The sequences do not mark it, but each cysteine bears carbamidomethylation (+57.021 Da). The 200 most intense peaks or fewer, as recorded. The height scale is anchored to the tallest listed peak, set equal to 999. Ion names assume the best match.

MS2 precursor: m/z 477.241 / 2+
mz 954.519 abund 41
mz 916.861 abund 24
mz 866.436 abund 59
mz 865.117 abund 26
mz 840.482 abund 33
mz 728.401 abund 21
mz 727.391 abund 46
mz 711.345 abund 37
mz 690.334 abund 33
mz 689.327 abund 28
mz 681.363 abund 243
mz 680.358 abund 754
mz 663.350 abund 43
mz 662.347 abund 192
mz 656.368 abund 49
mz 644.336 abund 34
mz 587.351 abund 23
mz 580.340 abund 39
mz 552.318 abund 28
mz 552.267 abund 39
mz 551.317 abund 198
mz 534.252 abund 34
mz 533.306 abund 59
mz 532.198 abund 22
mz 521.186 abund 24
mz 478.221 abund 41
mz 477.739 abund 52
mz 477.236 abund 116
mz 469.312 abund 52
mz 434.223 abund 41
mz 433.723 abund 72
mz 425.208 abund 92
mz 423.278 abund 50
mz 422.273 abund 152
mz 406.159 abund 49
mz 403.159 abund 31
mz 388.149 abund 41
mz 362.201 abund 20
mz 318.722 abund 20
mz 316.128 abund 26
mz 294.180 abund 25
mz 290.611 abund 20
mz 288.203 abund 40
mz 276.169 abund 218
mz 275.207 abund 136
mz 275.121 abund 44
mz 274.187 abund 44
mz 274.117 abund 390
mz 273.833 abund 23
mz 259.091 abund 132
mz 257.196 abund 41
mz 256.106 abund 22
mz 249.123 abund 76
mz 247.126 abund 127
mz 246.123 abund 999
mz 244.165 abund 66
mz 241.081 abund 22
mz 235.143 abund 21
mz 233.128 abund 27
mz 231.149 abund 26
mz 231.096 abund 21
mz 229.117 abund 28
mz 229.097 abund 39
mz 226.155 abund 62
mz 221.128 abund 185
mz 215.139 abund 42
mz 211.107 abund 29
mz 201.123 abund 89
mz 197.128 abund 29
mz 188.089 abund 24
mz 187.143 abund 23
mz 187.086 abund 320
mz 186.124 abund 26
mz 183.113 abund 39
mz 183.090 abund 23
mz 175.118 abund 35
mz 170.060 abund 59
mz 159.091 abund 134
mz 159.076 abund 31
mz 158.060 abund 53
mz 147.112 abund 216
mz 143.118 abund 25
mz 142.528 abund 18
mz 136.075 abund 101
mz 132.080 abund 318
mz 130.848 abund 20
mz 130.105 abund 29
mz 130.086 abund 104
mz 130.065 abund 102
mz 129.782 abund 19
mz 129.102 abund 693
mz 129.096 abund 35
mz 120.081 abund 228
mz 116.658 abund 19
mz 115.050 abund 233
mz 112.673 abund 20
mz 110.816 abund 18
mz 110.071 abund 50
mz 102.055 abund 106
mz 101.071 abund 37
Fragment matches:
147.11	y1 +K
275.21	y2 +K
422.27	y3 +F
551.32	y4 +E
680.36	y5 +E
866.44	y6 +W
433.72	y6 2+
274.12	b2 +SW
403.16	b3 +E
532.20	b4 +E
129.10	y1-H2O
130.09	y1-NH3
257.20	y2-H2O
533.31	y4-H2O
662.35	y5-H2O
425.21	y6-NH3 2+
256.11	b2-H2O
246.12	a2
477.24	parent 2+
231.10	internal EE-CO
241.08	internal EE-H2O
259.09	internal EE
276.17	internal FK
316.13	internal WE
388.15	internal EEF-H2O
406.16	internal EEF
534.25	internal EEFK
102.06	Imm-E
120.08	Imm-F
159.09	Imm-W
247.13	a2 iso1
275.12	b2 iso1
423.28	y3 iso1
434.22	y6 2+ iso1
477.74	parent 2+ iso1
552.32	y4 iso1
663.35	y5-H2O iso1
681.36	y5 iso1
ID: SWEEFKK
Match confidence: 0.99
Mods: none
Formula: C45H64N10O13
Bond coverage: 6 of 6
Protein: Reticulocalbin-2-like (LOC116288785, A0A6P8HFX3)
Observed mass: 952.467 Da
Cleavage: one end was not made by the enzyme

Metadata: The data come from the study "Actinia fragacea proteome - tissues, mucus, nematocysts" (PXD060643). Sample species: Actinia fragacea. Experimental condition: extract: SDT buffer protein extract, trypsin digest. For digestion, trypsin was used. The measurements were made on Q Exactive HF.